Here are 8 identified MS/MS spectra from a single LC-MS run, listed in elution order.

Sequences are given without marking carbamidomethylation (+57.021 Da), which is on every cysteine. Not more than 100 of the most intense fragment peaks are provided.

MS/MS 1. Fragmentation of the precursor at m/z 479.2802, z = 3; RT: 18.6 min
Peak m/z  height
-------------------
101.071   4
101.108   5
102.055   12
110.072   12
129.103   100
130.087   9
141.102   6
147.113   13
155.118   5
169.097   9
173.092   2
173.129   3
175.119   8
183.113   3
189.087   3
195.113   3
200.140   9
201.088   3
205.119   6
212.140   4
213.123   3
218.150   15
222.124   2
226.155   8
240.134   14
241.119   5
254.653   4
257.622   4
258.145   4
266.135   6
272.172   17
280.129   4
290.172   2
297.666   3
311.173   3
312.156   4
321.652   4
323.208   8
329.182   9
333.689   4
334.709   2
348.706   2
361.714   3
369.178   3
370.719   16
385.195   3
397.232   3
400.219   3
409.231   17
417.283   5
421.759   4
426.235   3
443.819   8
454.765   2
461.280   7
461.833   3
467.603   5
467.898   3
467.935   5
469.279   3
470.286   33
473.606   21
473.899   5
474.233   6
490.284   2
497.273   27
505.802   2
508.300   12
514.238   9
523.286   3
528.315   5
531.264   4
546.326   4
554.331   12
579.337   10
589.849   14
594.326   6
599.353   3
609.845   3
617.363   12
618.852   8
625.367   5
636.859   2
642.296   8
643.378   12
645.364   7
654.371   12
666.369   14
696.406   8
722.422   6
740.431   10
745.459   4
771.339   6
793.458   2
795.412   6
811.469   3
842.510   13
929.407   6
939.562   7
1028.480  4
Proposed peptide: KEAPAPPKAEAKAK
Assignment confidence: 0.99
Share of listed intensity explained: 56% | Backbone bonds with an ion: 12 of 13 | Order not fixed by the main ion series: A11-K12
Annotated peaks: 101.108 -> a1; 102.055 -> imm E; 129.103 -> y1-H2O; 130.087 -> y1-NH3; 147.113 -> y1; 200.140 -> y2-H2O; 218.150 -> y2; 240.134 -> b2-H2O; 241.119 -> b2-NH3; 258.145 -> b2; 297.666 -> b6++; 311.173 -> b3-H2O; 312.156 -> b3-NH3; 323.208 -> internal-PPK; 329.182 -> b3; 369.178 -> internal-EAPA; 400.219 -> internal-KAEA; 417.283 -> y4; 421.759 -> y8++; 426.235 -> b4; 461.280 -> y9-H2O++; 469.279 -> a5; 470.286 -> y9++; 473.606 -> precursor-NH3+++; 497.273 -> b5; 505.802 -> y10++; 523.286 -> internal-PPKAE; 528.315 -> y5-H2O; 546.326 -> y5; 554.331 -> y11++; 589.849 -> y12++; 594.326 -> b6; 599.353 -> y6-H2O; 609.845 -> b12++; 617.363 -> y6; 625.367 -> internal-PKAEAK; 645.364 -> b13++; 654.371 -> y13++; 745.459 -> y7; 842.510 -> y8; 939.562 -> y9

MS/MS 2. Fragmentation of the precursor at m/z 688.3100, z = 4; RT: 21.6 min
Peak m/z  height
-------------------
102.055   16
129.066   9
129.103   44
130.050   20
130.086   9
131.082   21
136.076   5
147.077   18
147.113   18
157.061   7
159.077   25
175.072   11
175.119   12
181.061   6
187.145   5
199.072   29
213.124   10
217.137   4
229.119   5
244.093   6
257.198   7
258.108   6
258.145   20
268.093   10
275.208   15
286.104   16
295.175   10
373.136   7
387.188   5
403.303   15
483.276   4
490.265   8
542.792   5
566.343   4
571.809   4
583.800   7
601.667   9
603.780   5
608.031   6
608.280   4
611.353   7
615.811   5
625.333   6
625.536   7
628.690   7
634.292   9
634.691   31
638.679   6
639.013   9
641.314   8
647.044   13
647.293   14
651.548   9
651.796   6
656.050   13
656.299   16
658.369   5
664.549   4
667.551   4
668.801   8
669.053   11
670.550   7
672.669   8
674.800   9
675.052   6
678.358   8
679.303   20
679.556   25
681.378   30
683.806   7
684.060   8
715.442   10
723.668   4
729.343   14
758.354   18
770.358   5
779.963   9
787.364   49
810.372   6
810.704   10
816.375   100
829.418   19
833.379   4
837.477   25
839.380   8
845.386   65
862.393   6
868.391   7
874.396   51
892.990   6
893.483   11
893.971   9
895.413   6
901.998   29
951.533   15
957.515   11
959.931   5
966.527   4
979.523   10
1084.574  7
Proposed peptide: (+42.01)-SSSSSSPRETYEEDREYESQAKR
Assignment confidence: 0.99
Share of listed intensity explained: 37% | Backbone bonds with an ion: 11 of 22 | Order not fixed by the main ion series: P7-Y11, R15-E18, S19-K22
Annotated peaks: 102.055 -> a1; 130.050 -> b1; 136.076 -> imm Y; 175.119 -> y1; 199.072 -> b2-H2O; 286.104 -> b3-H2O; 295.175 -> y5++; 373.136 -> b4-H2O; 583.800 -> y9++; 634.292 -> y21++++; 641.314 -> y10++; 656.050 -> y22++++; 656.299 -> y22++++ isotope; 683.806 -> precursor-H2O++++; 684.060 -> precursor-NH3++++; 729.343 -> y17+++; 758.354 -> y18+++; 770.358 -> y12++; 787.364 -> y19+++; 816.375 -> y20+++; 845.386 -> y21+++; 874.396 -> y22+++

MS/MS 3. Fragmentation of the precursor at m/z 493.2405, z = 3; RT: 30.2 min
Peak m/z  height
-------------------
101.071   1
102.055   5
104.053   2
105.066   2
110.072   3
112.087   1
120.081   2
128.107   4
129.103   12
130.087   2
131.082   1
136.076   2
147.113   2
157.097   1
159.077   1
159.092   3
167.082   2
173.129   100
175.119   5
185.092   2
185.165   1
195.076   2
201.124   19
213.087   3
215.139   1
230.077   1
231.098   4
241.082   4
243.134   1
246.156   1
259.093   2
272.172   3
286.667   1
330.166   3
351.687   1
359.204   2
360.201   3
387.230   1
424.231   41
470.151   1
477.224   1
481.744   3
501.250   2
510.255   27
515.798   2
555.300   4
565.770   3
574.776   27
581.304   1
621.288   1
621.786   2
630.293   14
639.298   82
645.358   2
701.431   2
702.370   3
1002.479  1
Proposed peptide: SIEEGDGAFGRSPR
Assignment confidence: 0.99
Share of listed intensity explained: 87% | Backbone bonds with an ion: 10 of 13 | Order not fixed by the main ion series: S1-I2, G7-A8, G10-R11
Annotated peaks: 102.055 -> imm E; 112.087 -> imm R-NH3; 120.081 -> imm F; 157.097 -> internal-SP-CO; 167.082 -> internal-SP-H2O; 173.129 -> a2; 175.119 -> y1; 185.092 -> internal-SP; 201.124 -> b2; 215.139 -> internal-IE-CO; 230.077 -> internal-GDG; 231.098 -> internal-EE-CO; 241.082 -> internal-EE-H2O; 243.134 -> internal-IE; 259.093 -> internal-EE; 272.172 -> y2; 286.667 -> y5++; 330.166 -> b3; 351.687 -> y6-NH3++; 359.204 -> y3; 360.201 -> y6++; 424.231 -> y8++; 481.744 -> y9++; 501.250 -> y10-H2O++; 510.255 -> y10++; 555.300 -> y5-NH3; 565.770 -> y11-H2O++; 574.776 -> y11++; 630.293 -> y12-H2O++; 639.298 -> y12++; 702.370 -> y6-NH3; 1002.479 -> y10-NH3

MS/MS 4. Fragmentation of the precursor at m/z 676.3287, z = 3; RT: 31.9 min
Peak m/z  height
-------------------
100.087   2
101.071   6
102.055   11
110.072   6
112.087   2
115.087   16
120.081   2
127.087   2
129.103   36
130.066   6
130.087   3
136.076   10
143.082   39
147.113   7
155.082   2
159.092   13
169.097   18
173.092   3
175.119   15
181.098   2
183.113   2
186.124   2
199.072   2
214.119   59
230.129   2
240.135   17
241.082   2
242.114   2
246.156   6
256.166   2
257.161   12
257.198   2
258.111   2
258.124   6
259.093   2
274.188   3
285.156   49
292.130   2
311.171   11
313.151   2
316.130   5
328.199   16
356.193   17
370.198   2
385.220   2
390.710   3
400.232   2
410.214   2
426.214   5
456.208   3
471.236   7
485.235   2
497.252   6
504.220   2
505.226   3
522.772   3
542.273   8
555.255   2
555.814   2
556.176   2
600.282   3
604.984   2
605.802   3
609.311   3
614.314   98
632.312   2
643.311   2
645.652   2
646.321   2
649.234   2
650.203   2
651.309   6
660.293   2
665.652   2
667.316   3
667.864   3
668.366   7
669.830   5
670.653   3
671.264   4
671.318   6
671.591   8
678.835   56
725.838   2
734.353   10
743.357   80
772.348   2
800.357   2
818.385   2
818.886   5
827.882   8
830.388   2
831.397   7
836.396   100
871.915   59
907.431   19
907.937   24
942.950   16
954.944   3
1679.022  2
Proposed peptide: AAAAAWEEPSSGNGTARAGPR
Assignment confidence: 0.90
Share of listed intensity explained: 74% | Backbone bonds with an ion: 9 of 20 | Order not fixed by the main ion series: P9-R17, A18-P20
Annotated peaks: 102.055 -> imm E; 112.087 -> imm R-NH3; 115.087 -> a2; 127.087 -> internal-GP-CO; 143.082 -> b2; 155.082 -> internal-GP; 159.092 -> imm W; 173.092 -> internal-TA; 175.119 -> y1; 186.124 -> a3; 214.119 -> b3; 230.129 -> internal-AW-CO; 241.082 -> internal-EE-H2O; 257.161 -> a4; 258.124 -> internal-AW; 259.093 -> internal-EE; 285.156 -> b4; 316.130 -> internal-WE; 328.199 -> a5; 356.193 -> b5; 400.232 -> y4; 542.273 -> b6; 605.802 -> y13-NH3++; 614.314 -> y13++; 669.830 -> y14-H2O++; 670.653 -> precursor-NH3+++; 671.318 -> b7; 678.835 -> y14++; 734.353 -> y15-H2O++; 743.357 -> y15++; 800.357 -> b8; 827.882 -> y16-NH3++; 836.396 -> y16++; 871.915 -> y17++; 907.431 -> y18++; 907.937 -> y18++ isotope; 942.950 -> y19++

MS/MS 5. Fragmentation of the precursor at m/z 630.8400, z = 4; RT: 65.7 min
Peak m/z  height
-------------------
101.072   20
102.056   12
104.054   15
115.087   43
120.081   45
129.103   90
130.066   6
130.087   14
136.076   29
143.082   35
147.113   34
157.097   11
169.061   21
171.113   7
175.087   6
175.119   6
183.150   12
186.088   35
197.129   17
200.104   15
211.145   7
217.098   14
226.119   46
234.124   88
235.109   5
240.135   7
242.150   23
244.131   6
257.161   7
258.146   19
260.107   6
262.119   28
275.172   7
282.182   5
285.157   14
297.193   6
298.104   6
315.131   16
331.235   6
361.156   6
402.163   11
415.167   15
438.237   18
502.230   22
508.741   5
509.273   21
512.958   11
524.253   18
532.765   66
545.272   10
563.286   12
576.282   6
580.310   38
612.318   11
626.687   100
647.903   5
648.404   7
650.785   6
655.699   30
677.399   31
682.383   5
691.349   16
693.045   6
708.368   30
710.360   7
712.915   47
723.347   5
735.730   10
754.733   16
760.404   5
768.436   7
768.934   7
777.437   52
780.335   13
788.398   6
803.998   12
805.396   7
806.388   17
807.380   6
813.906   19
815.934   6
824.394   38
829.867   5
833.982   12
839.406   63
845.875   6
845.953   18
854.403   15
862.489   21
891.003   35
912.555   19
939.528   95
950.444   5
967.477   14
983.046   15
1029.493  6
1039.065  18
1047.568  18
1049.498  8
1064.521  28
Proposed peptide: AAVGQESPGGLEAGNAKAPKLQDLAK
Assignment confidence: 0.99
Share of listed intensity explained: 42% | Backbone bonds with an ion: 14 of 25 | Order not fixed by the main ion series: G4-Q5, G14-A18, P19-D23, L24-A25
Annotated peaks: 101.072 -> imm Q; 102.056 -> imm E; 115.087 -> a2; 129.103 -> y1-H2O; 130.087 -> y1-NH3; 143.082 -> b2; 147.113 -> y1; 242.150 -> b3; 285.157 -> internal-VGQ; 297.193 -> internal-KAP; 315.131 -> internal-GQE; 331.235 -> y3; 402.163 -> internal-GQES; 626.687 -> y19+++; 655.699 -> y20+++; 677.399 -> y13++; 712.915 -> y14++; 760.404 -> y23+++; 768.436 -> y15-H2O++; 768.934 -> y15-H2O++ isotope; 777.437 -> y15++; 833.982 -> y16++; 854.403 -> b10; 862.489 -> y17++; 891.003 -> y18++; 912.555 -> y8; 939.528 -> y19++; 983.046 -> y20++; 1047.568 -> y21++

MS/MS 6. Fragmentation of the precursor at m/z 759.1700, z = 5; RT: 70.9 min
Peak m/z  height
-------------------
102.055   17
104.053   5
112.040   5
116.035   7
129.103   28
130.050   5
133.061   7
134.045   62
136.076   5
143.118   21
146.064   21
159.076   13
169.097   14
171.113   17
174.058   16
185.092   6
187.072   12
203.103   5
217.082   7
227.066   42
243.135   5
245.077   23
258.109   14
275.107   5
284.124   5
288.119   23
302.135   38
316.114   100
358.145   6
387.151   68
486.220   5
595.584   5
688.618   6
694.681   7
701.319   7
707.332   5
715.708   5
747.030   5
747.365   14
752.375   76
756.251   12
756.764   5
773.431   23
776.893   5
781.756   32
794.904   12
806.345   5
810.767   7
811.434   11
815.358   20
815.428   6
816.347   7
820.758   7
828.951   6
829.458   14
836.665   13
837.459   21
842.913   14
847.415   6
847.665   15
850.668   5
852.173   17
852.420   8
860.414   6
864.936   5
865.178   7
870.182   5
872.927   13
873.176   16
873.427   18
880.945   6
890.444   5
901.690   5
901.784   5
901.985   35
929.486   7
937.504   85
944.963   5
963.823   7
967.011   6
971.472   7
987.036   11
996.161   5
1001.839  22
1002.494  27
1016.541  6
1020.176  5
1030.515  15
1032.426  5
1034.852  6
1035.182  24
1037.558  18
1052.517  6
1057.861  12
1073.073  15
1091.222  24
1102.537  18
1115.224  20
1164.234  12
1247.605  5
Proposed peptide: (+42.01)-MTTDEGAKNNEESPTATVAEQGEDITSKKDRGVLK
Assignment confidence: 0.90
Share of listed intensity explained: 24% | Backbone bonds with an ion: 11 of 34 | Order not fixed by the main ion series: T3-E12, P14-T15, G22-K35
Annotated peaks: 102.055 -> imm E; 104.053 -> imm M; 129.103 -> y1-H2O; 146.064 -> a1; 174.058 -> b1; 258.109 -> internal-EGA; 275.107 -> b2; 358.145 -> b3-H2O; 773.431 -> y14++; 781.756 -> y22+++; 810.767 -> y23+++; 828.951 -> y15-NH3++; 837.459 -> y15++; 901.985 -> y16++; 937.504 -> y17++; 987.036 -> y18++; 1037.558 -> y19++; 1073.073 -> y20++

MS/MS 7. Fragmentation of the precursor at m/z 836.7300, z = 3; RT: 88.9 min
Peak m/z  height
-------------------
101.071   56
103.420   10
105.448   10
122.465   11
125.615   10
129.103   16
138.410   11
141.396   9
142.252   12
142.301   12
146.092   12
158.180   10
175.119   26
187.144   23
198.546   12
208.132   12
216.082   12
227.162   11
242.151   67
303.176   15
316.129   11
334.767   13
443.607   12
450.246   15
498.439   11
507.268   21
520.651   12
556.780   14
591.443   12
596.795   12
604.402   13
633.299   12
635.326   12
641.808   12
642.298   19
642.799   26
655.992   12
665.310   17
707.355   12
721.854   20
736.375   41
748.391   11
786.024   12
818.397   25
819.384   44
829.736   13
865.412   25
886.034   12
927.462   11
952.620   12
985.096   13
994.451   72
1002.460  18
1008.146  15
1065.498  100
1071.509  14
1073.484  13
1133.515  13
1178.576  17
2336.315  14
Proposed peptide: LQEDKEQMAQQLAEETQGFQR via the M+1 peak
Assignment confidence: 0.90
Share of listed intensity explained: 48% | Backbone bonds with an ion: 13 of 20 | Order not fixed by the main ion series: L1-Q2, E3-M8
Annotated peaks: 101.071 -> imm Q; 175.119 -> y1; 242.151 -> b2; 303.176 -> y2; 450.246 -> y3; 507.268 -> y4; 635.326 -> y5; 665.310 -> b11++; 721.854 -> b12++; 736.375 -> y6; 865.412 -> y7; 994.451 -> y8; 1002.460 -> b8; 1065.498 -> y9; 1073.484 -> b9; 1133.515 -> y19++; 1178.576 -> y10

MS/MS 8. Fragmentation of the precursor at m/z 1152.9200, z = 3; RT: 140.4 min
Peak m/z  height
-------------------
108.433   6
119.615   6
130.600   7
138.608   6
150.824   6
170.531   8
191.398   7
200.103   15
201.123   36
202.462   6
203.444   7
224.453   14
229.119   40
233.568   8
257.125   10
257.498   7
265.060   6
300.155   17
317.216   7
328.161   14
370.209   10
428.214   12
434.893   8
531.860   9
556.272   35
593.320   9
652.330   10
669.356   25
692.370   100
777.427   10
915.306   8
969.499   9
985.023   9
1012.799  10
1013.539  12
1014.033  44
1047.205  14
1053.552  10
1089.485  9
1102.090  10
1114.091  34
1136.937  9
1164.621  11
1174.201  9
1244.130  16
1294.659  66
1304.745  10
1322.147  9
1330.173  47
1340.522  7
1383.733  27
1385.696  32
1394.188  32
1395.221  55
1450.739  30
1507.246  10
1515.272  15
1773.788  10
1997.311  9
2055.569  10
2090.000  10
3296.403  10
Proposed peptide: DIAQQLQATCTSLGSSIQGLPTNVKDQVQQAR via the M+1 peak
Assignment confidence: 0.90
Share of listed intensity explained: 60% | Backbone bonds with an ion: 13 of 31 | Order not fixed by the main ion series: D1-I2, C10-L13, S15-Q18, G19-L20, P21-T22, N23-R32
Annotated peaks: 200.103 -> internal-AQ; 201.123 -> a2; 229.119 -> b2; 257.125 -> internal-QQ; 300.155 -> b3; 328.161 -> internal-AQQ; 370.209 -> internal-QQL; 428.214 -> b4; 556.272 -> b5; 593.320 -> y10++; 652.330 -> b6-NH3; 669.356 -> b6; 692.370 -> y12++; 777.427 -> y14++; 969.499 -> b9; 985.023 -> y18++; 1013.539 -> y19++; 1014.033 -> y19++ isotope; 1244.130 -> y23++; 1294.659 -> y24++; 1330.173 -> y25++; 1383.733 -> y12; 1385.696 -> y26-NH3++; 1450.739 -> y27++

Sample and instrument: Source species: Homo sapiens. Conditions of this sample: strain: K562; material: cytoplasmic fraction; extract: total protein; method: nanoLC-MS/MS Q Exactive Plus, data-dependent. The digesting enzyme was trypsin. The fragmentation method was HCD.